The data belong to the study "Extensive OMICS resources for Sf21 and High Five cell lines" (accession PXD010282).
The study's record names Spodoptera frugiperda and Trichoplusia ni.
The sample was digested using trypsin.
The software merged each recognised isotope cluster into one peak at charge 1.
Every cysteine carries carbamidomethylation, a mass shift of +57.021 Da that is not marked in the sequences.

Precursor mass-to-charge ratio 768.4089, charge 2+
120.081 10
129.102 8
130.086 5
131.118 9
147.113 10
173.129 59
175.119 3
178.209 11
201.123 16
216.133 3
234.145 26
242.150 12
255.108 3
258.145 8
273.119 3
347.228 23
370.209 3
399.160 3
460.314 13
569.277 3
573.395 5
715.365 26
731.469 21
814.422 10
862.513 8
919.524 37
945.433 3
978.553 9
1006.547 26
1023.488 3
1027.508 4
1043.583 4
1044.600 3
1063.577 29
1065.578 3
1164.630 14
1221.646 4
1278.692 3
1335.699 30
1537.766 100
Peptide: SLGGGTGSGMGTLLLSK
Certainty: toss-up
Other candidates: SLGGGTGSGMGTLLISK (toss-up)
Matched peaks under the best match:
129.102 y1-H2O
130.086 y1-NH3
147.113 y1
173.129 a2
201.123 b2
216.133 y2-H2O
234.145 y2
258.145 b3
273.119 internal-GGGT
347.228 y3
460.314 y4
573.395 y5
731.469 y7
862.513 y8
919.524 y9
1006.547 y10
1063.577 y11
1164.630 y12
1221.646 y13
1278.692 y14
1335.699 y15